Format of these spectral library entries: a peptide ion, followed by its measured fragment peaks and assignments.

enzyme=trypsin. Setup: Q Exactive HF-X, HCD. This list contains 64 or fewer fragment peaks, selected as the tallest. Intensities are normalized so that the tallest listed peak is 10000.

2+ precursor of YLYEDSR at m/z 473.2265
110.073: 366
119.051: 393
120.083: 1417
129.068: 682
129.104: 925
130.067: 335
130.089: 307
132.083: 501
136.078: 10000 <imm Y>
143.120: 794
145.099: 361
147.115: 521
171.115: 446
173.095: 665
175.121: 1774 <y1>
187.090: 658
191.121: 245
192.105: 3743
202.089: 446
228.138: 339
230.084: 365
237.127: 5103
244.169: 293
247.111: 3381
249.163: 2069 <a2>
256.654: 368
260.143: 2184
262.155: 1648 <y2>
265.122: 2170
272.165: 467
277.159: 406 <b2>
288.138: 1356
295.154: 292
300.934: 243
306.190: 566
312.182: 594
318.149: 3232
336.160: 917
341.709: 731
363.192: 594
377.183: 268 <y3>
382.188: 316
392.233: 833
399.216: 3079
407.236: 579
435.229: 367
443.183: 278
456.264: 599
464.756: 345
495.277: 236
506.228: 474 <y4>
512.301: 6079
555.335: 310
589.291: 1688
611.371: 3828
618.293: 359
642.315: 322
660.329: 2761
665.386: 409
669.293: 2367 <y5>
682.409: 9272
782.381: 519 <y6>
783.461: 2788
793.439: 498
Certainty: 99%

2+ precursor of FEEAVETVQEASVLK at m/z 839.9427
112.089: 558
120.083: 2956 <imm F>
129.104: 487 <y1-H2O>
147.115: 711 <y1>
157.111: 552
158.095: 1259
175.121: 9733
201.090: 641
209.844: 736
228.138: 673
229.121: 588
233.168: 417
249.127: 2673 <a2>
258.148: 1257 <int. ASV>
259.094: 440
260.201: 733 <y2>
261.095: 464
277.122: 4291 <b2>
279.120: 646
300.159: 423 <int. EAV>
300.936: 457
305.165: 3025
322.192: 1063
330.133: 728 <int. EEA>
369.180: 916
376.191: 862
387.193: 3284 <int. EASV>
406.167: 2166 <b3>
411.188: 393
429.206: 534 <int. EEAV>
436.207: 2991
442.236: 1299
446.303: 675 <y4>
453.234: 8999
477.204: 2447 <b4>
489.235: 392
490.241: 1034
500.222: 718
517.339: 670 <y5>
518.235: 2921
548.292: 476
565.253: 1137
566.242: 505
576.274: 458 <b5>
637.310: 701
646.390: 622 <y6>
647.289: 610
665.304: 1622
738.380: 395
774.450: 1286 <y7>
779.385: 622
795.392: 10000
804.380: 497
805.374: 608
821.410: 2641
822.395: 6803
873.519: 1066 <y8>
974.564: 1814 <y9>
1090.512: 398
1103.608: 3343 <y10>
1191.553: 397
1202.678: 1440 <y11>
1273.699: 683
1402.768: 475 <y13>
Certainty: 99%

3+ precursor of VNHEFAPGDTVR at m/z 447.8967
101.072: 535
102.057: 1314 <imm E>
110.073: 520 <imm H>
112.089: 531 <imm R-NH3>
120.083: 1567 <imm F>
129.104: 4400
130.088: 2250
136.064: 2267
136.077: 3800
147.115: 4455
157.099: 891
158.093: 855 <y1-NH3>
169.063: 2230
173.131: 589
175.122: 9400 <y1>
183.115: 548
187.074: 2124
193.100: 1195
221.095: 790
239.154: 536
240.138: 5539
242.154: 1794
245.128: 610
249.163: 569
257.164: 1926 <y2-NH3>
258.147: 4306
262.155: 3161
268.133: 2935
273.123: 2364
274.127: 2756
275.175: 3152
297.159: 664
300.156: 681
322.676: 3086 <y6++>
325.155: 3845
334.184: 852
335.674: 598
353.224: 860
354.215: 609
375.241: 1461 <y3>
388.262: 4488
410.031: 572
412.207: 2333
413.193: 686
428.043: 539
429.232: 1155
430.218: 3470
431.210: 789
460.225: 1727
480.229: 654 <b4>
488.220: 1698
490.269: 537 <y4>
547.292: 2532 <y5>
551.328: 2098
591.321: 1471
599.272: 547
608.349: 10000
627.300: 891 <b5>
644.345: 2445 <y6>
667.349: 558
698.334: 809 <b6>
707.422: 731
764.435: 606
781.389: 594
Certainty: 99%

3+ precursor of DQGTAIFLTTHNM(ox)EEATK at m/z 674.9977
104.055: 1021 <imm M>
110.073: 1314 <imm H>
120.083: 3545 <imm F>
129.068: 1256
129.104: 10000 <y1-H2O>
130.088: 1085 <y1-NH3>
133.063: 7941
136.078: 1412
147.115: 2855 <y1>
175.122: 1761
200.143: 1284
203.121: 3439
209.059: 1134
212.106: 1759
226.085: 1854 <b2-H2O>
226.122: 3214
227.069: 3254 <b2-NH3>
227.106: 2733
228.138: 1654
228.174: 2039
233.168: 1288
244.096: 6930 <b2>
244.132: 1452
248.164: 2663 <y2>
251.125: 5807
261.163: 983
279.121: 3758
301.120: 1287 <b3>
319.201: 966 <y3>
335.155: 4185
340.193: 961
350.158: 1226
392.188: 4623
527.292: 988
547.236: 3746
562.279: 1115
576.301: 948
579.968: 1114
589.271: 1282 <y10++>
645.811: 1262 <y11++>
647.374: 1867
661.009: 1372
687.348: 1374 <y12-CH4SO++>
719.348: 3882 <y12++>
743.897: 1051
751.330: 1846
775.891: 2408 <y13++>
779.414: 1042 <y14-CH4SO++>
801.397: 1092
811.410: 2117 <y14++>
838.365: 3604
858.445: 1691 <y16-CH4SO++>
869.450: 4330
872.428: 1167
881.439: 980 <y16-H2O++>
890.446: 3868 <y16++>
975.437: 1242 <y8>
998.395: 1824
1069.431: 2889
1070.435: 2965
1076.482: 1182 <y9>
1093.467: 888
1133.560: 958
1177.526: 1546 <y10>
Certainty: 99%

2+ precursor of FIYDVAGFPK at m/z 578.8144
101.073: 332
110.073: 364
120.083: 8869 <imm F>
129.104: 1121 <y1-H2O>
130.089: 350 <y1-NH3>
136.078: 1779 <imm Y>
147.115: 973 <y1>
157.136: 742
159.094: 1270
173.131: 3907
175.122: 944
183.115: 412
185.132: 470
185.168: 363
199.184: 334
200.142: 1912
201.127: 3356
219.116: 519
221.131: 444
226.086: 341
226.159: 771 <y2-H2O>
228.138: 793 <int. VAG>
231.117: 298
233.169: 10000 <a2>
243.113: 446
244.169: 4293 <y2>
249.164: 415
261.164: 1992 <b2>
279.102: 481 <int. YD>
314.212: 460
332.203: 311
345.220: 774
378.172: 335 <int. YDV>
383.237: 468
391.243: 609 <y3>
417.250: 581
428.260: 340
448.263: 915 <y4>
473.279: 523
490.244: 337
519.301: 1195 <y5>
521.768: 441
530.338: 814
554.235: 305
560.305: 323
561.298: 711
586.365: 753
618.372: 1151 <y6>
625.309: 400
653.299: 609
658.398: 2178
685.437: 584
701.352: 351
733.401: 1505 <y7>
757.468: 1423
786.487: 689
814.443: 322
844.501: 5455
896.465: 5338 <y8>
908.527: 371
957.587: 2433
972.559: 515
1009.549: 480 <y9>
1043.606: 349
Certainty: 99%